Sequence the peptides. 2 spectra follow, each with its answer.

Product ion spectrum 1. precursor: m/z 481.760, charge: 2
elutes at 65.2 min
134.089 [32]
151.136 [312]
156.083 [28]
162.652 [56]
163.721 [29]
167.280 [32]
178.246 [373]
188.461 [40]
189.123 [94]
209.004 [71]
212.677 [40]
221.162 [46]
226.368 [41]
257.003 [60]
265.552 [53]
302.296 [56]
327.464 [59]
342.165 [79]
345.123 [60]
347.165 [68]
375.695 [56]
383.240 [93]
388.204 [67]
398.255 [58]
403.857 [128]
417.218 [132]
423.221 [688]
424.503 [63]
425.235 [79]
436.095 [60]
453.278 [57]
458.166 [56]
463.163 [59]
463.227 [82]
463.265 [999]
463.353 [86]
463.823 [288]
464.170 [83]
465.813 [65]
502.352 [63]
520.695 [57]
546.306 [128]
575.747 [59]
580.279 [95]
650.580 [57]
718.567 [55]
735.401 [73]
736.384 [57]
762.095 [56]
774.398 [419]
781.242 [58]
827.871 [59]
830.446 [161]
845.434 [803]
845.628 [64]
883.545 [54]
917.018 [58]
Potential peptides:
1. (ac)-ALRYPMAV: 99%
Marked peaks:
| m/z | ion |
|---|---|
| 845.434 | b7 |
| 423.221 | b7++ |
| 774.398 | b6 |
| 417.218 | y4 |
| 546.306 | b4 |
| 580.279 | y5 |
| 189.123 | y2 |
| 383.240 | b3 |
| 425.235 | y7++ |
| 736.384 | y6 |

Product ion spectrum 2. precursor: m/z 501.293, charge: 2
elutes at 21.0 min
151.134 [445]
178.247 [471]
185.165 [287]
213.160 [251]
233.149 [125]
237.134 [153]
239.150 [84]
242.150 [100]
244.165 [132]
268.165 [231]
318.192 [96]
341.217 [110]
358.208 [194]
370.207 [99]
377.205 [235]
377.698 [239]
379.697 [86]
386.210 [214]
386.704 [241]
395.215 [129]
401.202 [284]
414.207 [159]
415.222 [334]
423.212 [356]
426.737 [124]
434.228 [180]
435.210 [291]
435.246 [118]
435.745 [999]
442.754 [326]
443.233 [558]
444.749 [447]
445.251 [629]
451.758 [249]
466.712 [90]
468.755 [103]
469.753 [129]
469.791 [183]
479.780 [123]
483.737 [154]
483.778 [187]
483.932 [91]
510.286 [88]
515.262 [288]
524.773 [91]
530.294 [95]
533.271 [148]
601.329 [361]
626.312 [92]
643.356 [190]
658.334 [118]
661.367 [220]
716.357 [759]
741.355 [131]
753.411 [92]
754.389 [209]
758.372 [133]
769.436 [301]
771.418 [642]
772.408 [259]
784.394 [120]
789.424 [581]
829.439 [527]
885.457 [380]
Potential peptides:
1. VLQKYHTI: 99%
Marked peaks:
| m/z | ion |
|---|---|
| 435.745 | b7++ |
| 771.418 | y6-H2O |
| 789.424 | y6 |
| 442.754 | y7-H2O++ |
| 769.436 | b6 |
| 515.262 | y4-H2O |
| 185.165 | a2 |
| 213.160 | b2 |
| 451.758 | y7++ |
| 386.704 | y6-NH3++ |
| 661.367 | y5 |
| 386.210 | y6-H2O++ |
| 643.356 | y5-H2O |
| 533.271 | y4 |
| 395.215 | y6++ |
| 233.149 | y2 |
| 426.737 | b7-H2O++ |
| 341.217 | b3 |
| 370.207 | y3 |
Likely co-fragmented peptide: ATIDGSVNPK (2+), giving y2 244.165, y3 358.208, b4 401.202, y6 601.329, y7 716.357, b8 758.372, y8 829.439

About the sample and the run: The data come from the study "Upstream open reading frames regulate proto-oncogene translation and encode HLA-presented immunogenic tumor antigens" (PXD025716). Sample from Homo sapiens. Conditions of this sample: material: CD34-enriched hematopoietic progenitor cells from mobilized blood; clinical group: benign (no hematological malignancy); extract: HLA class I peptides (W6/32 immunoaffinity); method: nano-LC-MS/MS, Orbitrap Fusion Lumos, CID, positive. Note that the peptides were measured with no protease digestion. Note that fragmentation was by CID.